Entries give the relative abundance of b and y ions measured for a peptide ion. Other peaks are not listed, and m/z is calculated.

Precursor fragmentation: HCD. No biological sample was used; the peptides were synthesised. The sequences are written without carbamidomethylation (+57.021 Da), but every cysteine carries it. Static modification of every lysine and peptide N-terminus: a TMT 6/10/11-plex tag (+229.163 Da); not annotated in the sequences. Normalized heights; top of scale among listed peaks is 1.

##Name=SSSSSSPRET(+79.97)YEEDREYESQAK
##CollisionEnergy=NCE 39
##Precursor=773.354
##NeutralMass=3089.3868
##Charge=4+
# m/z (Th);Relative intensity;label
620.330;1.00;y8^2
662.403;0.81;y4
447.313;0.78;y2
376.276;0.72;y1
888.418;0.66;y12^2
677.844;0.61;y9^2
752.362;0.58;b6
742.365;0.44;y10^2
503.262;0.39;b8^2
665.330;0.31;b5
575.371;0.28;y3
578.298;0.24;b4
806.886;0.24;y11^2
791.446;0.23;y5
1083.552;0.20;y7
954.509;0.18;y6
567.783;0.17;b9^2
404.234;0.14;b2
491.266;0.14;b3
317.202;0.13;b1

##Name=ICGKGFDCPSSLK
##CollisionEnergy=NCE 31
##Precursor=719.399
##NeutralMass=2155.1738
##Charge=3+
# m/z (Th);Relative intensity;label
618.844;1.00;b7^2
920.507;0.41;y6
760.477;0.23;y5
698.859;0.21;b8^2
907.471;0.20;y12^2
376.276;0.14;y1
343.254;0.10;b1
489.360;0.06;y2
576.392;0.06;y3
827.455;0.06;y11^2
1236.681;0.06;b7
561.331;0.05;b6^2
663.424;0.05;y4
834.418;0.05;b11^2
1035.534;0.05;y7
790.902;0.04;b10^2
890.960;0.04;b12^2
1239.624;0.04;y9
380.742;0.03;y5^2
459.286;0.03;b4^2
487.797;0.03;b5^2
503.285;0.03;b2
747.386;0.02;b9^2
460.757;0.01;y6^2
798.945;0.01;y10^2
1121.654;0.01;b6
1182.603;0.01;y8

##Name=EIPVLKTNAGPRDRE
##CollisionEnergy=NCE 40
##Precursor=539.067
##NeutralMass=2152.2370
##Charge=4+
# m/z (Th);Relative intensity;label
472.297;1.00;b2
359.213;0.47;b1
561.323;0.36;y13^3
304.162;0.30;y2
668.418;0.30;b4
569.884;0.21;b6^2
617.368;0.16;b13^3
599.018;0.13;y14^3
841.481;0.11;y13^2
677.429;0.08;b8^2
419.188;0.06;y3
569.350;0.05;b3
620.407;0.05;b7^2
400.704;0.04;y7^2
508.249;0.04;y9^2
781.502;0.04;b5
336.675;0.03;y5^2
743.420;0.03;y11^2
365.186;0.02;y6^2
457.726;0.02;y8^2
495.949;0.02;y11^3
579.026;0.02;b12^3
686.878;0.02;y10^2
712.948;0.02;b9^2
148.060;0.01;y1
792.955;0.01;y12^2
1015.492;0.01;y9

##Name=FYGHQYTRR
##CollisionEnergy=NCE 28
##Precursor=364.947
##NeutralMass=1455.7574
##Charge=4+
# m/z (Th);Relative intensity;label
362.198;1.00;y5^2
377.239;0.70;b1
430.728;0.60;y6^2
459.239;0.59;y7^2
287.488;0.58;y6^3
597.323;0.57;b3
175.119;0.21;y1
540.302;0.21;b2
298.169;0.19;y4^2
540.770;0.16;y8^2
431.724;0.13;b5^2
306.495;0.10;y7^3
367.695;0.08;b4^2
734.382;0.04;b4
360.849;0.03;y8^3
428.223;0.03;b8^3
595.331;0.02;y4

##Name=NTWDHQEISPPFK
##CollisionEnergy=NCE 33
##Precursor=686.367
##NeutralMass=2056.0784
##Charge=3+
# m/z (Th);Relative intensity;label
570.767;1.00;b7^2
717.450;0.61;y4
506.246;0.59;b6^2
359.228;0.50;y4^2
620.397;0.37;y3
804.482;0.28;y5
746.367;0.25;b4
442.217;0.22;b5^2
310.702;0.15;y3^2
376.276;0.14;y1
627.309;0.14;b8^2
670.825;0.11;b9^2
883.426;0.11;b5
523.344;0.08;y2
917.566;0.05;y6
445.261;0.03;b2
631.340;0.03;b3
1046.608;0.03;y7
344.213;0.02;b1
1140.527;0.02;b7
1340.643;0.02;b9
656.367;0.01;y9^2
719.352;0.01;b10^2
1011.485;0.01;b6
1253.611;0.01;b8

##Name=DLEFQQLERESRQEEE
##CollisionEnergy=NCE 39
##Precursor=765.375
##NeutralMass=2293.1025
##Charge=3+
# m/z (Th);Relative intensity;label
587.324;1.00;b3
345.197;0.45;b1
458.281;0.31;b2
734.392;0.31;b4
777.337;0.20;y6
862.451;0.18;b5
975.464;0.15;y15^2
148.060;0.14;y1
854.400;0.10;y13^2
531.744;0.09;y8^2
990.509;0.09;b6
759.393;0.08;b10^2
906.380;0.08;y7
880.960;0.05;b12^2
694.872;0.04;b9^2
802.910;0.04;b11^2
690.305;0.03;y5
918.922;0.03;y14^2
1232.636;0.03;b8
652.807;0.02;y10^2
716.837;0.02;y11^2
1103.593;0.02;b7

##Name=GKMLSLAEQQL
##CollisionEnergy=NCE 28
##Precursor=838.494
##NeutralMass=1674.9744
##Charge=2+
# m/z (Th);Relative intensity;label
772.947;1.00;b10^2
708.918;0.74;b9^2
644.889;0.40;b8^2
580.367;0.19;b7^2
544.849;0.15;b6^2
1288.770;0.13;b8
260.160;0.11;y2
1159.727;0.09;b7
888.574;0.08;b4
488.307;0.07;b5^2
1088.690;0.07;b6
1416.828;0.07;b9
388.219;0.06;y3
975.606;0.05;b5
775.490;0.04;b3
132.102;0.01;y1
517.262;0.01;y4
588.299;0.01;y5
644.450;0.01;b2
1389.797;0.01;y10

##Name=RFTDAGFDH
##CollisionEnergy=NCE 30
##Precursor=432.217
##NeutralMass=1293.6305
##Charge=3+
# m/z (Th);Relative intensity;label
570.288;1.00;b8^2
156.077;0.63;y1
375.211;0.38;b4^2
439.240;0.15;b6^2
512.774;0.15;b7^2
271.104;0.10;y2
546.231;0.07;y5
877.473;0.07;b6
475.194;0.06;y4
193.639;0.03;b1^2
410.729;0.03;b5^2
749.414;0.03;b4
317.697;0.02;b3^2
661.258;0.02;y6
418.172;0.01;y3

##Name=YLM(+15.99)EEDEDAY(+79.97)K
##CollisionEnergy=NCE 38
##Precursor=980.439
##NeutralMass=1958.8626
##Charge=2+
# m/z (Th);Relative intensity;label
393.234;1.00;b1
690.343;0.65;y3
506.318;0.55;b2
376.276;0.48;y1
619.305;0.22;y2
805.369;0.17;y4
934.412;0.16;y5
1049.439;0.11;y6
653.353;0.06;b3
1026.465;0.05;b6
1270.535;0.05;b8
782.396;0.04;b4
1178.482;0.04;y7
911.438;0.03;b5
1307.524;0.03;y8
1155.508;0.01;b7
1341.572;0.01;b9

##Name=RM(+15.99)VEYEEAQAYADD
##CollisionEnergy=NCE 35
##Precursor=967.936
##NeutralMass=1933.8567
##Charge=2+
# m/z (Th);Relative intensity;label
691.335;1.00;b9^2
726.853;0.53;b10^2
591.787;0.35;b7^2
627.305;0.30;b8^2
249.072;0.23;y2
1253.603;0.10;b8
320.109;0.09;y3
808.385;0.09;b11^2
386.271;0.06;b1
483.172;0.05;y4
761.418;0.05;b4
1182.566;0.05;b7
134.045;0.04;y1
901.417;0.04;b13^2
1381.662;0.04;b9
1452.699;0.04;b10
843.903;0.03;b12^2
1053.524;0.03;b6
924.481;0.01;b5

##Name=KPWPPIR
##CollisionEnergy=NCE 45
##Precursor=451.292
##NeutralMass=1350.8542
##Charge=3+
# m/z (Th);Relative intensity;label
175.119;1.00;y1
435.784;0.88;b3^2
482.309;0.78;y4
294.218;0.61;b1^2
765.441;0.44;y6
385.256;0.25;y3
342.744;0.20;b2^2
587.428;0.17;b1
668.388;0.10;y5
288.203;0.05;y2
241.658;0.03;y4^2
484.310;0.03;b4^2
870.560;0.02;b3

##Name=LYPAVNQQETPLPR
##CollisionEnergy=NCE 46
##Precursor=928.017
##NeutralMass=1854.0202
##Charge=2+
# m/z (Th);Relative intensity;label
343.254;1.00;b1
506.318;0.46;b2
674.407;0.28;b4
272.172;0.27;y2
175.119;0.24;y1
482.309;0.23;y4
583.356;0.12;y5
773.476;0.12;b5
887.519;0.07;b6
603.370;0.06;b3
712.399;0.04;y6
1349.717;0.04;y12
385.256;0.03;y3
840.457;0.02;y7
968.516;0.02;y8
1082.559;0.02;y9
1252.664;0.02;y11

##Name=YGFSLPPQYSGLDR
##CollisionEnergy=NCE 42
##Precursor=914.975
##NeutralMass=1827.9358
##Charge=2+
# m/z (Th);Relative intensity;label
175.119;1.00;y1
684.355;0.98;b4
597.323;0.63;b3
450.255;0.53;b2
393.234;0.48;b1
797.440;0.39;b5
1032.511;0.37;y9
935.458;0.15;y8
460.251;0.13;y4
547.283;0.13;y5
710.347;0.11;y6
290.146;0.08;y2
1436.717;0.06;y13
838.405;0.04;y7
1145.595;0.04;y10
1232.627;0.04;y11
403.230;0.02;y3
468.233;0.02;y8^2
894.492;0.02;b6
1119.604;0.02;b8
1379.695;0.02;y12

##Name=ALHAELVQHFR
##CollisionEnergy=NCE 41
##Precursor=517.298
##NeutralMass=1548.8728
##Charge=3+
# m/z (Th);Relative intensity;label
276.179;1.00;b3^2
414.291;1.00;b2
301.207;0.39;b1
175.119;0.35;y1
376.219;0.34;b5^2
311.697;0.25;b4^2
551.350;0.23;b3
587.305;0.22;y4
686.373;0.22;y5
799.457;0.15;y6
459.246;0.14;y3
322.187;0.11;y2
928.500;0.11;y7
751.430;0.10;b5
999.537;0.09;y8
622.387;0.07;b4
432.761;0.06;b6^2
230.127;0.03;y3^2
864.514;0.03;b6